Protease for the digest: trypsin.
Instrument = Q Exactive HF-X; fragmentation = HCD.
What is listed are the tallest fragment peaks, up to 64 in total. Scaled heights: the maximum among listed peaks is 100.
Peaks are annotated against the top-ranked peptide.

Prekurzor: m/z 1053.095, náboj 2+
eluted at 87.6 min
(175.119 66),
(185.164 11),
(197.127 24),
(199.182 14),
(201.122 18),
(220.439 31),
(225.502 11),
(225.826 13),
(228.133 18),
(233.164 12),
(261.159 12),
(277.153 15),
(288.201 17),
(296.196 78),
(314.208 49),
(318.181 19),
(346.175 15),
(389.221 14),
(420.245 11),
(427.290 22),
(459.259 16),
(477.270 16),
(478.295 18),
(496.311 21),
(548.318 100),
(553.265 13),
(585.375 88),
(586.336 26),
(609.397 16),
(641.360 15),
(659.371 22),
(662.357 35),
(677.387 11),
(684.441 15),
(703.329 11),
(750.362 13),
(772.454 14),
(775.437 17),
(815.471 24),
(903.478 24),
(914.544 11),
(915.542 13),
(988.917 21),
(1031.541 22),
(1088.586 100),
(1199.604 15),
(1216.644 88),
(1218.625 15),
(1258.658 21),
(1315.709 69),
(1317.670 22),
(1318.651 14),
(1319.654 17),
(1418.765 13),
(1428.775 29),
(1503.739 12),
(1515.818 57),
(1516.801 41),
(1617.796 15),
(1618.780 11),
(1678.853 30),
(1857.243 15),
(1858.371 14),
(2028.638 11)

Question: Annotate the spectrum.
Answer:
m/z 175.119: y1
m/z 197.127: b2-18
m/z 201.122: internal-TV
m/z 228.133: internal-VQ
m/z 277.153: internal-LY
m/z 288.201: y2
m/z 296.196: b3-18
m/z 314.208: b3
m/z 427.290: b4
m/z 477.270: internal-TVLY
m/z 548.318: y4
m/z 659.371: b6-18
m/z 662.357: y5
m/z 677.387: b6
m/z 772.454: b7-18
m/z 775.437: y6
m/z 1088.586: y9
m/z 1199.604: y10-17
m/z 1216.644: y10
m/z 1315.709: y11
m/z 1428.775: y12
m/z 1515.818: y13

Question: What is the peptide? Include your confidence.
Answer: ITVLYSLVQGQQLNPYLR (confidence 99%)
Likely co-fragmented peptide: FIGAVNNMDQTVMVPSLLR [z=2] - b2 261.159, b3 318.181, b4 389.221, y5 585.375, y6 684.441, y8 914.544, y14 1617.796